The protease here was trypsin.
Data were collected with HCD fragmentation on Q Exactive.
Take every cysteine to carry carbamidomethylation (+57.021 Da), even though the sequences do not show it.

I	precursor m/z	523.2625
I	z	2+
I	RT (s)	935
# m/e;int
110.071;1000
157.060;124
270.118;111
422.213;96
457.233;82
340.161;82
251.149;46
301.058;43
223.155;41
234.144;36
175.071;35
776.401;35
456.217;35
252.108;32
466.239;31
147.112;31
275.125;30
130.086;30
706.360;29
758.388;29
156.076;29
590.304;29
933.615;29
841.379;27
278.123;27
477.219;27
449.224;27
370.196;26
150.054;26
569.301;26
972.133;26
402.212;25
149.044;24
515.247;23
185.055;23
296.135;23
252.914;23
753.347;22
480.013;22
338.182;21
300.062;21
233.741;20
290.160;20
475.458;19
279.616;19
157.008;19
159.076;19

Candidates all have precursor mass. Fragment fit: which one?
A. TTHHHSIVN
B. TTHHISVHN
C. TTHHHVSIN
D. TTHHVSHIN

B, peptide TTHHISVHN. The matched b and y ions number 6 for A, 10 for B, 6 for C and 6 for D.

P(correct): 99%
Marked peaks:
270.118,y2
456.217,y4
569.301,y5
706.360,y6
422.213,y7++
340.161,b3
477.219,b4
590.304,b5
776.401,b7
457.233,b8++
252.108,y2-H2O
758.388,b7-H2O
449.224,a4
223.155,internal HI-CO
251.149,internal HI
275.125,internal HH
338.182,internal HIS
110.071,immonium H